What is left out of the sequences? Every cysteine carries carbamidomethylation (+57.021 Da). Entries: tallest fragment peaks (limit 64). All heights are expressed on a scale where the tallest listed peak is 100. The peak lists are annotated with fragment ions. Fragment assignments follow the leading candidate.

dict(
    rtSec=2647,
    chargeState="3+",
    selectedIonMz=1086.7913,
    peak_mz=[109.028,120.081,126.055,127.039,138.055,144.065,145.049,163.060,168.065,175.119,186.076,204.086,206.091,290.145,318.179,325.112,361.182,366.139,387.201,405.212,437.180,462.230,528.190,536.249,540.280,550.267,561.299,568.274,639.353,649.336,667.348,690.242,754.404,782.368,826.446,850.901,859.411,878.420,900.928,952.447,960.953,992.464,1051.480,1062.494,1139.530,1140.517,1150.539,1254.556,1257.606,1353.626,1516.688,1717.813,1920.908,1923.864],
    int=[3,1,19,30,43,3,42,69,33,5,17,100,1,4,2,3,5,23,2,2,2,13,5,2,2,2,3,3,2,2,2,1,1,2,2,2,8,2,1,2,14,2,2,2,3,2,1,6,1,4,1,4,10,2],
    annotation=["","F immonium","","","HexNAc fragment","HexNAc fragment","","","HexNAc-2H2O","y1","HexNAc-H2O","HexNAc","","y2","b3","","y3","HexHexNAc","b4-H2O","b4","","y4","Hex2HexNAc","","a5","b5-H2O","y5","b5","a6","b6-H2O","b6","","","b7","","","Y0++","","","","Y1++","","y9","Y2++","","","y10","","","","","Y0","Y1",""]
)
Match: FGLSYVDFNN[Glycan:HexNAc2Hex7]VTADR
Estimated confidence: 90%
Mods: an N-glycan of composition HexNAc2Hex7 on N10 | Formula: C135H208N22O70 | Calculated monoisotopic mass: 3257.3393 Da | Precursor error: +3.9 ppm | Matched intensity: 61% | Precursor neutral mass: 3257.352 Da

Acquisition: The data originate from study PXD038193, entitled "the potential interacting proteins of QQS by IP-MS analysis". The sample under study is from Arabidopsis thaliana. Sample conditions: material: anthers; time: flower stage 12-15; genotype: QQS overexpression (35S:QQS-Flag); extract: anti-FLAG immunoprecipitation. Protease: trypsin. Spectra were recorded on LTQ using HCD fragmentation.